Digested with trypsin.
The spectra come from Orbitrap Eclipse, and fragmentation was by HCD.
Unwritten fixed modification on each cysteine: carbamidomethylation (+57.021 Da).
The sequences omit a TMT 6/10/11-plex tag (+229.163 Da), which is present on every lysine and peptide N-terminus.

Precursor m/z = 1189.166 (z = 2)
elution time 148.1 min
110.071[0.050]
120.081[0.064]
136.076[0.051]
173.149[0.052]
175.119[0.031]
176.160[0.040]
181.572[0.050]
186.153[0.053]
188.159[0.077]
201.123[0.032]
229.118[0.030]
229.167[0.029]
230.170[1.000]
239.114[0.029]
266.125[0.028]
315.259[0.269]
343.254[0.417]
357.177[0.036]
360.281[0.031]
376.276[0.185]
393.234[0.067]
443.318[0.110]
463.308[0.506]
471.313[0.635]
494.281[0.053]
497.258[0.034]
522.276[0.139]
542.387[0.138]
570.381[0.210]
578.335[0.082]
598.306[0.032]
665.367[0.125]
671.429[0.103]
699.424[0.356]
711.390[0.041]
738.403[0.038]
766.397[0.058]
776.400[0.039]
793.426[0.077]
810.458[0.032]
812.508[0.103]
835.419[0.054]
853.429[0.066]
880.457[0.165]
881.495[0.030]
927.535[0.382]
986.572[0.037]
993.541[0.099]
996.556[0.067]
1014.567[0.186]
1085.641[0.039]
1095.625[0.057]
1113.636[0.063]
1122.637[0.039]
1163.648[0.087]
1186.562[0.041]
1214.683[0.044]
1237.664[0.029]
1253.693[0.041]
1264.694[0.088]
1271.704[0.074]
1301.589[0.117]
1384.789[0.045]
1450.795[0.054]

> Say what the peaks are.
201.12 -> int VT, 229.12 -> int VE, 230.17 -> cleaved tag, 315.26 -> a1, 343.25 -> b1, 357.18 -> int QVE, 376.28 -> y1, 443.32 -> a2, 463.31 -> y2, 471.31 -> b2, 542.39 -> a3, 570.38 -> b3, 578.34 -> y3, 665.37 -> y4, 671.43 -> a4, 699.42 -> b4, 776.40 -> y5-NH3, 793.43 -> y5, 812.51 -> b5, 880.46 -> y6, 927.54 -> b6, 986.57 -> a7, 993.54 -> y7, 996.56 -> b7-H2O, 1014.57 -> b7, 1085.64 -> a8, 1095.63 -> b8-H2O, 1113.64 -> b8, 1163.65 -> y9, 1214.68 -> b9, 1253.69 -> b10-H2O, 1264.69 -> y10, 1271.70 -> b10, 1384.79 -> b11, 1450.80 -> y12

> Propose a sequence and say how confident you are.
LQVELDSVTGLLSQSDSK
Confidence in the match: 99%
Alternative assignments: n/a
Probably co-isolated: YEPFSFADDIGSNNCGYYDLQAVLTHQGR (3+), giving 175.12 -> y1, 497.26 -> y4, 522.28 -> b2, 598.31 -> y5, 711.39 -> y6, 766.40 -> b4, 810.46 -> y7, 853.43 -> b5, 881.50 -> y8, 1122.64 -> y10, 1186.56 -> b8, 1237.66 -> y11, 1301.59 -> b9